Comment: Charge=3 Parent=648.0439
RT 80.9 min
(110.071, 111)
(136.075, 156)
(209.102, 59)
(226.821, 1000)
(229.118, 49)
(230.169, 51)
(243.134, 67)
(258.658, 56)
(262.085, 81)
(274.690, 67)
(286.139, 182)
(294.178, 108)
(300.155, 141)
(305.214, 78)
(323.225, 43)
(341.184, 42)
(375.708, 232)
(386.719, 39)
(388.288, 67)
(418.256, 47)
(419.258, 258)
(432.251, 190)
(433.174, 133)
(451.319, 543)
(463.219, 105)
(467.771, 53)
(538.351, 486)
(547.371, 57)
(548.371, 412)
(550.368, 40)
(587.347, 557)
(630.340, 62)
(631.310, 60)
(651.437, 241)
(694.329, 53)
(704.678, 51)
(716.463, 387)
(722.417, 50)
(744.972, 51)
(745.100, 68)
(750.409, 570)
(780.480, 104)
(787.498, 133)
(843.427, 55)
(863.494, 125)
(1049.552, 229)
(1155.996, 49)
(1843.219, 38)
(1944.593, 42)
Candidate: [+304.2071]-NPAYLADLELSK[+304.2071], probability 99%
Elemental formula: C76[13C]14H146N16[15N]4O26 | Calculated monoisotopic mass: 1941.1068 Da | Precursor error: +1.6 ppm | Explained intensity: 48% | Backbone bonds with an ion: 9 of 11 | Precursor neutral mass: 1941.110 Da | Stretches of unproven order: P2-A3, A6-D7
Peak annotations: 451.319 [y_1], 538.351 [y_2], 651.437 [y_3], 780.480 [y_4], 419.258 [b_1], 587.347 [b_3], 750.409 [b_4], 863.494 [b_5], 1049.552 [b_7], 722.417 [a_4], 229.118 [DL internal], 243.134 [LE internal], 300.155 [LAD internal], 463.219 [YLAD internal], 631.310 [PAYLAD internal], 136.075 [Imm-Y], 305.214 [intact tag]

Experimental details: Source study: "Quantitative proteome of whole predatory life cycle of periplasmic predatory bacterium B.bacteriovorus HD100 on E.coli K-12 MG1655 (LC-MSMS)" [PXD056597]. The sample was sourced from Bdellovibrio bacteriovorus HD100. Sample conditions: strain: HD100 and K-12 MG1655; material: cell pellet; genotype: wild type; medium: Ca/HEPES buffer. Proteins were subjected to digestion with trypsin. Acquired on Orbitrap Fusion Lumos.